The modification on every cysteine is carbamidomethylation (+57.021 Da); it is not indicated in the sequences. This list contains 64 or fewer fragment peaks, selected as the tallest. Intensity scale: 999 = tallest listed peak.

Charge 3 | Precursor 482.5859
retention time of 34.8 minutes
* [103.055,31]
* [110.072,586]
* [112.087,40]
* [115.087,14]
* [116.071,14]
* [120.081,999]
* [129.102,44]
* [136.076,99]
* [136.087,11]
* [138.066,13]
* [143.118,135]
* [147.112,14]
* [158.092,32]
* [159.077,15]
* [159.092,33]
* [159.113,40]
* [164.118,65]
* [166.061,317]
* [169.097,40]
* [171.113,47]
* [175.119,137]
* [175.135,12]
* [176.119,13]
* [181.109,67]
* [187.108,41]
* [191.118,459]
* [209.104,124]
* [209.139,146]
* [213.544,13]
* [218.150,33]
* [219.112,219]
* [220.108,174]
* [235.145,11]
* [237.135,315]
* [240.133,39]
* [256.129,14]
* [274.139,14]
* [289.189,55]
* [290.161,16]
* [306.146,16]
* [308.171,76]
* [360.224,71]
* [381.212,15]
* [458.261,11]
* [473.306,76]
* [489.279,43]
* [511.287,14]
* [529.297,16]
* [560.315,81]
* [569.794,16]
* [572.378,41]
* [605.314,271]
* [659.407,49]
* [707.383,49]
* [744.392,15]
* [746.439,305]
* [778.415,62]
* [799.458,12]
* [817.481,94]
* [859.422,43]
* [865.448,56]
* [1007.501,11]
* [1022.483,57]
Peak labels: 110.07 -> immonium H, 112.09 -> immonium R-NH3, 120.08 -> immonium F, 136.08 -> immonium Y, 143.12 -> internal AV-CO, 158.09 -> y(1)-NH3, 159.09 -> immonium W, 171.11 -> internal AV, 175.12 -> y(1), 181.11 -> internal HA-CO, 209.10 -> internal HA, 209.14 -> a(2), 237.14 -> b(2), 290.16 -> b(3)-H2O, 308.17 -> b(3), 381.21 -> y(5)²⁺, 569.79 -> y(8)²⁺, 605.31 -> y(4), 744.39 -> y(5)-NH3, 859.42 -> y(6)-NH3, 1022.48 -> y(7)-NH3
Interpretation: VHAVYDRPFWR
Match confidence: very strong, 99%
Theoretical neutral mass: 1444.7364 Da
Precursor error: -0.4 ppm
Bond coverage: 5 of 10
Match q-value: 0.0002
Measured neutral mass: 1444.736 Da
Another precursor seems to contribute: FASSVLAAAK/2 at m/z 482.78, with 147.11 -> y(1), 218.15 -> y(2), 219.11 -> b(2), 289.19 -> y(3), 306.15 -> b(3), 360.22 -> y(4), 473.31 -> y(5), 572.38 -> y(6), 659.41 -> y(7), 746.44 -> y(8), 817.48 -> y(9)

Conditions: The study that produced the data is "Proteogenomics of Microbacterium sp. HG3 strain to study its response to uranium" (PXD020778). Derived from Microbacterium sp. Proteins were cut into peptides with trypsin. The mass spectrometer used for acquisition was Q Exactive HF.